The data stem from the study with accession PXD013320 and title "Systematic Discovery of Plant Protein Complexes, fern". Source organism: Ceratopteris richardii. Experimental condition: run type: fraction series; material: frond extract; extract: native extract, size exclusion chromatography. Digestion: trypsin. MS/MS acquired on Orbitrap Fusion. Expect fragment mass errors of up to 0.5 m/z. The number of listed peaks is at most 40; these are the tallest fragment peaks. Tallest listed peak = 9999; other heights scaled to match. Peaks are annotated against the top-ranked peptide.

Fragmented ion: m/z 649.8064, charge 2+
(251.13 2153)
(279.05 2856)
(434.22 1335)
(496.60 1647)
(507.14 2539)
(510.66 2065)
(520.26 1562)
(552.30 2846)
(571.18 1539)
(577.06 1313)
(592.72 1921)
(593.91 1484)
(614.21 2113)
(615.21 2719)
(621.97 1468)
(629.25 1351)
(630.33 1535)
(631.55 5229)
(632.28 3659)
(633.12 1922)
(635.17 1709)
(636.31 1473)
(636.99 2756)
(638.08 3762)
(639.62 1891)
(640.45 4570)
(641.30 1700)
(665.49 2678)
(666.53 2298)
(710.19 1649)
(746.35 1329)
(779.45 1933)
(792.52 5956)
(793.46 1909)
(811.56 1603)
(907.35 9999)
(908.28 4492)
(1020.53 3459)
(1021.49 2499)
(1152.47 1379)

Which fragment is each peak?
907.35,y7
792.52,y6
640.45,precursor-H2O 2+
908.28,y7 M+1
1020.53,y8
279.05,b2
507.14,b4
1021.49,y8 M+1
251.13,a2
510.66,y8 2+
592.72,y9 2+
793.46,y6 M+1
1152.47,b9
434.22,y3

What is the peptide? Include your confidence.
DYIDPNFTWK
Conf.: 0.99

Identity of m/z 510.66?
The peak at m/z 510.66 is y8 2+: the last 8 residues (IDPNFTWK), charge 2+.

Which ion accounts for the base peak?
At m/z 907.35: y7, corresponding to the last 7 residues (DPNFTWK), charge 1+.

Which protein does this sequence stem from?
RmlD-like substrate binding domain-containing protein (KP509_13G016100, A0A8T2TBP7), residues 237 to 246.